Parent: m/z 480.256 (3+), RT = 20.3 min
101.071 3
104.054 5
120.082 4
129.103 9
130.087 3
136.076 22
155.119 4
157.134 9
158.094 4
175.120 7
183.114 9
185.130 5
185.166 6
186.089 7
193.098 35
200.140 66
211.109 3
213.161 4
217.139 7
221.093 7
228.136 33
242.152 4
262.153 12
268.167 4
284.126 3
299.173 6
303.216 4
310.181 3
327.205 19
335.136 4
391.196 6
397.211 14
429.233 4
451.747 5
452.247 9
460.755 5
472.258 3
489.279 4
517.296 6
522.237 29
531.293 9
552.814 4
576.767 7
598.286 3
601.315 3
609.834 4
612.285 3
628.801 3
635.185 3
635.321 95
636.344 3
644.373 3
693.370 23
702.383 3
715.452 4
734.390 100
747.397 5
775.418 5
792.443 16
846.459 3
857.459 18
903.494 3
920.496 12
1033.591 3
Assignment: GYNAIQVGFGEKR
Certainty: 0.99
Mods: none
Calculated monoisotopic mass: 1437.7365 Da
Explained intensity: 28%
Bond coverage: 10 of 12
Precursor neutral mass: 1437.746 Da
Termini: one end was not made by the enzyme
Peak identities: 101.071 (imm(Q)), 120.082 (imm(F)), 136.076 (imm(Y)), 158.094 (y1-17), 175.120 (y1), 193.098 (a2), 221.093 (b2), 299.173 (int. NAI), 303.216 (y2), 335.136 (b3), 451.747 (y8-18^2+), 452.247 (y8-17^2+), 460.755 (y8^2+), 472.258 (y4-17), 489.279 (y4), 517.296 (y9^2+), 552.814 (y10^2+), 601.315 (y11-17^2+), 609.834 (y11^2+), 636.344 (y5), 693.370 (y6), 775.418 (y7-17), 792.443 (y7), 920.496 (y8), 1033.591 (y9)

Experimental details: The sample under study is from Acididesulfobacillus acetoxydans. Conditions of this sample: strain: DSM 29876; material: cells; medium: anoxic basal medium with glycerol and yeast extract; time: mid-exponential phase; treatment: sulfate as electron acceptor (20 mM sulfate). Peptides were generated by digestion with trypsin. Mass spectrometer: Orbitrap Exploris 480. Fragmentation method: HCD.